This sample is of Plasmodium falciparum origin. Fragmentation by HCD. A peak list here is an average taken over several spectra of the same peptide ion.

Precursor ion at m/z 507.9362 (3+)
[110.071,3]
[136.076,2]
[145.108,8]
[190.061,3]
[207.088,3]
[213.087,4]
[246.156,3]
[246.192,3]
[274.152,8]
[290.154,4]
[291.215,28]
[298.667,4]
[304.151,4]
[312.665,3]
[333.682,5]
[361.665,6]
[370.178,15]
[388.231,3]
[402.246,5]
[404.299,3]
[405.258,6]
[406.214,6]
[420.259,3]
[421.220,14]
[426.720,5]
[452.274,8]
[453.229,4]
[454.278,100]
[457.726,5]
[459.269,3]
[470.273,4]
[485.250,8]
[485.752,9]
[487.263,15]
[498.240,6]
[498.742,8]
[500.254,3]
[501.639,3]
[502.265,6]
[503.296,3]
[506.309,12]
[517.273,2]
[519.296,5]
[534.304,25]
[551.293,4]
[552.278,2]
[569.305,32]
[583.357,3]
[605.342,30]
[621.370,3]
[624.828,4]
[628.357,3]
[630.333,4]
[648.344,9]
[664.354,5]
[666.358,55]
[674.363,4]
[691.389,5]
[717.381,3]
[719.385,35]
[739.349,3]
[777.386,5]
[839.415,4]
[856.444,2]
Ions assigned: 291.215 [y1 +K(itraq4)] | 454.278 [y2 +Y] | 569.305 [y3 +D] | 666.358 [y4 +P] | 333.682 [y4^2] | 551.293 [y8^2] | 624.828 [y9^2 +F] | 274.152 [b1 +(itraq4)-E] | 421.220 [b2 +F] | 534.304 [b3 +I] | 605.342 [b4 +A] | 719.385 [b5 +N] | 856.444 [b6 +H] | 552.278 [y3-NH3] | 648.344 [y4-H2O] | 839.415 [b6-NH3] | 246.156 [a1] | 506.309 [a3] | 691.389 [a5] | 502.265 [prec-NH3^3] | 213.087 [int PD] | 110.071 [immonium H] | 136.076 [immonium Y] | 145.108 [intact tag]
Leading candidate: (itraq4)-EFIANHPDYK(itraq4)
Confidence: 99%
Elemental formula: C65[13C]6H104N16[15N]2O19 | Calculated mass: 1520.7867 Da | Residues whose order the peaks leave open: none